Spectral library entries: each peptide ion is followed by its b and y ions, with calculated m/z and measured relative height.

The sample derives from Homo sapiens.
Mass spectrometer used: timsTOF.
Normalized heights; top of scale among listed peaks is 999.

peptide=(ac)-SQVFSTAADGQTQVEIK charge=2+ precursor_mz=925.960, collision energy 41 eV
357.177 682 b3
504.245 259 b4
717.414 999 y6
1017.521 490 y9
1088.558 500 y10

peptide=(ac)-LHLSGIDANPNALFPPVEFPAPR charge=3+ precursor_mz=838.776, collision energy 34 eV
293.161 112 b2
294.169 173 y5 2+
343.209 124 y3
440.262 75 y4
456.751 204 y8 2+
482.248 161 b9 2+
493.277 98 b4
505.277 877 y9 2+
530.775 226 b10 2+
578.811 102 y10 2+
587.330 173 y5
587.796 230 b11 2+
623.315 999 b12 2+
663.382 101 b6
670.872 77 y12 2+
679.857 621 b13 2+
716.373 144 y6
753.391 199 b14 2+
776.420 139 y14 2+
778.409 57 b7
801.917 217 b15 2+
815.441 70 y7
849.446 121 b8
850.444 70 b16 2+
912.494 236 y8
963.489 121 b9
964.499 127 b18 2+
1009.547 682 y9
1011.526 67 y19 2+
1060.542 135 b10
1156.615 144 y10
1174.585 92 b11
1245.622 156 b12
1269.699 70 y11
1340.736 73 y12
1358.706 101 b13
1505.775 188 b14

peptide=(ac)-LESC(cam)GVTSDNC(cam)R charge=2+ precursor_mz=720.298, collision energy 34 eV
285.145 280 b2
335.150 391 y2
372.177 302 b3
449.193 413 y3
532.207 386 b4
564.219 324 y4
589.229 883 b5
651.252 537 y5
688.297 244 b6
752.299 999 y6
789.345 417 b7
851.368 249 y7
876.377 244 b8
908.389 391 y8
1068.420 209 y9
1155.452 195 y10
1284.494 146 y11

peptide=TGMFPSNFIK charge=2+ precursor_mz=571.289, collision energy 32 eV
290.117 208 b3
407.265 290 y3
437.185 141 b4
521.308 331 y4
534.238 126 b5
608.340 232 y5
621.270 215 b6
705.393 999 y6
852.461 760 y7
882.381 89 b8
983.502 362 y8
1040.523 72 y9

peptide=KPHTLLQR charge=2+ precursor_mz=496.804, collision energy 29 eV
226.155 264 b2
363.214 286 b3
416.262 390 y3
464.262 204 b4
529.346 320 y4
577.346 249 b5
630.393 973 y5
690.430 286 b6
767.452 999 y6
818.488 163 b7
864.505 873 y7

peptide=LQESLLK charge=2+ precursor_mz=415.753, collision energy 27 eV
242.150 241 b2
260.197 192 y2
371.193 160 b3
373.281 138 y3
460.313 160 y4
571.309 93 b5
589.356 999 y5
717.414 393 y6

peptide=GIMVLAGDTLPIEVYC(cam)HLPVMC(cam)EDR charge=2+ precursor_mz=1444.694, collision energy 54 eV
290.146 719 y2
642.364 999 b7
757.391 416 b8
906.381 735 y7
1156.524 480 y9
1479.618 184 y11

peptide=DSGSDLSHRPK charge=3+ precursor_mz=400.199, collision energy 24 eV
244.166 808 y2
369.224 676 y6 2+
400.267 276 y3
426.738 922 y7 2+
470.254 531 y8 2+
498.765 999 y9 2+
537.326 340 y4
542.281 446 y10 2+
624.358 357 y5
662.263 217 b7

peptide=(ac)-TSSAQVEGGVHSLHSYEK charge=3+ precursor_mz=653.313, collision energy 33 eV
231.098 699 b2
318.130 492 b3
389.167 423 b4
439.219 517 y3
500.746 226 y8 2+
517.225 551 b5
526.251 162 y4
548.257 999 b11 2+
578.791 492 y10 2+
607.302 335 y11 2+
616.294 359 b6
648.315 153 b13 2+
663.310 837 y5
671.823 586 y12 2+
721.357 354 y13 2+
745.336 305 b7
760.360 295 b15 2+
776.394 246 y6
785.386 448 y14 2+
820.905 596 y15 2+
863.426 433 y7
864.421 910 y16 2+
907.937 409 y17 2+
958.448 463 b10
1000.485 369 y8
1342.639 212 y12
1441.707 167 y13

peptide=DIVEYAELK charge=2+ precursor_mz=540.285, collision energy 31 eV
229.118 197 b2
260.197 141 y2
328.187 98 b3
389.239 112 y3
457.229 48 b4
460.277 84 y4
623.340 232 y5
752.383 999 y6
820.372 89 b7
851.451 550 y7
964.535 56 y8

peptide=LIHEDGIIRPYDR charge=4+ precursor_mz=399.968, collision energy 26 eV
353.685 341 y5 2+
364.234 222 b3
410.227 610 y6 2+
466.769 218 y7 2+
495.280 916 y8 2+
550.262 483 y4
552.793 632 y9 2+
608.304 625 b5
617.315 999 y10 2+
665.325 124 b6
685.844 283 y11 2+
706.363 138 y5
932.531 203 y7
989.553 222 y8

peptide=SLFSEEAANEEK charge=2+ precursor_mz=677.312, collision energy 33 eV
276.155 622 y2
348.192 532 b3
405.198 425 y3
435.224 371 b4
519.241 329 y4
564.266 939 b5
590.278 502 y5
661.315 939 y6
693.309 251 b6
764.346 610 b7
790.358 849 y7
835.383 305 b8
919.400 999 y8
949.426 335 b9
1006.432 903 y9
1153.501 299 y10